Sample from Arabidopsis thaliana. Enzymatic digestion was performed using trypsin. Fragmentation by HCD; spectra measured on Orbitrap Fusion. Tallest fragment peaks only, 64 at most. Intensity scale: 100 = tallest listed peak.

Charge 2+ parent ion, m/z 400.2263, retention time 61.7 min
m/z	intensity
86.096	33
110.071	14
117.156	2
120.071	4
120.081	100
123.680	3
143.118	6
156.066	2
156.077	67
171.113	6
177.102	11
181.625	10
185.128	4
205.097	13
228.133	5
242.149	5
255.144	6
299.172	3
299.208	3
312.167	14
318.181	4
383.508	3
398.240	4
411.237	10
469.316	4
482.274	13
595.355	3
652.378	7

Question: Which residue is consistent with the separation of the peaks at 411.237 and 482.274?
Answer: Observed difference: 71.037. Matching residue: alanine (A). Residue mass: 71.037.

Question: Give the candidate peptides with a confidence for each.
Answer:
#1 FGLAVGVH (0.99)

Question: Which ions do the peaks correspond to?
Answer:
- 86.096: immonium L/I
- 110.071: immonium H
- 120.081: immonium F
- 143.118: int GL-CO
- 156.077: y1+
- 171.113: int GL
- 177.102: a2+
- 185.128: int LA
- 205.097: b2+
- 228.133: int AVG
- 242.149: int GLA
- 255.144: y2+
- 312.167: y3+
- 318.181: b3+
- 411.237: y4+
- 482.274: y5+
- 595.355: y6+
- 652.378: y7+

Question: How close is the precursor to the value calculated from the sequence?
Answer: Compared with the calculated m/z (400.2267), the error amounts to -1.0 ppm.

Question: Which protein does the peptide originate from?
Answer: Nitrilase 1 (NIT1, P32961), residues 77 to 84; it is shared, with other genes numbering 7.